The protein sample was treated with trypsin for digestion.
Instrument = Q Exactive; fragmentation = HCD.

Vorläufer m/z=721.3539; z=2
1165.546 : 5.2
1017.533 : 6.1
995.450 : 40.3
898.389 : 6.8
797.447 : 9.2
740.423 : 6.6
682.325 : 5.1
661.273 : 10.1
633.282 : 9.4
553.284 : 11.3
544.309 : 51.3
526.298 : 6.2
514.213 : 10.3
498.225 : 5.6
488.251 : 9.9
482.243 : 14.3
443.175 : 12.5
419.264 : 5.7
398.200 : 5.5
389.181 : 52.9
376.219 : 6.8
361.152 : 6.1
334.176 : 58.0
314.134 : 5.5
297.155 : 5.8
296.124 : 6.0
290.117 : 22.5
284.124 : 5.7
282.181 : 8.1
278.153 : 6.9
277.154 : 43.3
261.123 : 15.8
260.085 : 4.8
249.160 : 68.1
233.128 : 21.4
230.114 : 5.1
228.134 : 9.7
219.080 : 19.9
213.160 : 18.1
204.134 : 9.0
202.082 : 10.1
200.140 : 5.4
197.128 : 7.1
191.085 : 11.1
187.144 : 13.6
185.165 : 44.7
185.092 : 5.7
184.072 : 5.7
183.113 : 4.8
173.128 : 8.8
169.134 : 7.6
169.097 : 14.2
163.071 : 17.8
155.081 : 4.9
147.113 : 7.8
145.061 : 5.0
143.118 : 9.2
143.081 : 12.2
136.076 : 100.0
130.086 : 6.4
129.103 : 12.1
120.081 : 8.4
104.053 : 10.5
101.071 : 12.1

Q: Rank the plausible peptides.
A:
#1 YLGLPSEEAFMGK (0.99)

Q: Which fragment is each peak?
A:
mz,ion
104.053,imm(M)
120.081,imm(F)
129.103,y_1-18
130.086,y_1-17
136.076,imm(Y)
147.113,y_1
185.092,int. PS
204.134,y_2
249.160,a_2
277.154,b_2
296.124,int. PSE-18
314.134,int. PSE
334.176,b_3
443.175,int. PSEE
482.243,y_4
498.225,y_9^2+
514.213,int. PSEEA
526.298,b_5-18
544.309,b_5
553.284,y_5
682.325,y_6
898.389,y_8
995.450,y_9
1165.546,y_11

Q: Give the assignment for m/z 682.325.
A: It is y_6 at m/z 682.325: the last 6 residues (EAFMGK), charge 1+.

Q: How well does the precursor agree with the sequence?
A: Expected m/z 721.3552; deviation -1.8 ppm.